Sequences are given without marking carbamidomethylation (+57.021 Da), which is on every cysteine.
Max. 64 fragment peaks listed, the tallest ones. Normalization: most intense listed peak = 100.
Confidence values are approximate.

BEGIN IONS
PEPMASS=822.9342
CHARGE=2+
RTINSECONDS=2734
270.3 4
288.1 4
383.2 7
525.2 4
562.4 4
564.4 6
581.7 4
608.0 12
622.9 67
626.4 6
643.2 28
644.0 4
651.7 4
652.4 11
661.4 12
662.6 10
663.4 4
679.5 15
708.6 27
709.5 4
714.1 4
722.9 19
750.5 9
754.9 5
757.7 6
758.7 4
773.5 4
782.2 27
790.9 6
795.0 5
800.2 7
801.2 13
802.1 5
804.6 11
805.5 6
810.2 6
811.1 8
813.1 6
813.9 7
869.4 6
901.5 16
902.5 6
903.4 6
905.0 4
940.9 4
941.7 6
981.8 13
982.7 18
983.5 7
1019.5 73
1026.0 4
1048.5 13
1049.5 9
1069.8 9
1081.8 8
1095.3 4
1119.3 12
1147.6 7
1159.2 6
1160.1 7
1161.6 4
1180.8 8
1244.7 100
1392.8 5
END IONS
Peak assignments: {"y4+": 564.4, "y6+ +SV": 750.5, "y9+ +PTA": 1019.5, "y10+ +Q": 1147.6, "y11+ +P": 1244.7, "y11++": 622.9, "y12++ +L": 679.5, "y13++ +S": 722.9, "b6+": 626.4, "b10+": 982.7, "b11+ +V": 1081.8, "y7-NH3+": 804.6, "b4-H2O+": 383.2, "y7-NH3+ 13C": 805.5}
Ranking:
#1 SLSLPQPTASVEM[Oxidation]LR (0.99)
PTMs: oxidation on M13 | Formula: C70H121N19O24S | Monoisotopic mass: 1643.8553 Da | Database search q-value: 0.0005 | Protein: U-box domain-containing protein (Tb03.25B21.20, Q57XK6) | Residues the ladder does not order: S1-L2, P7-A9, E12-R15

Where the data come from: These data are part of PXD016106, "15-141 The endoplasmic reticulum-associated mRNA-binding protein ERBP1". The sample material stems from Trypanosoma brucei. The protease used was trypsin. Fragmentation: CID; instrument: LTQ Orbitrap. Expect fragment mass errors of up to 0.5 m/z.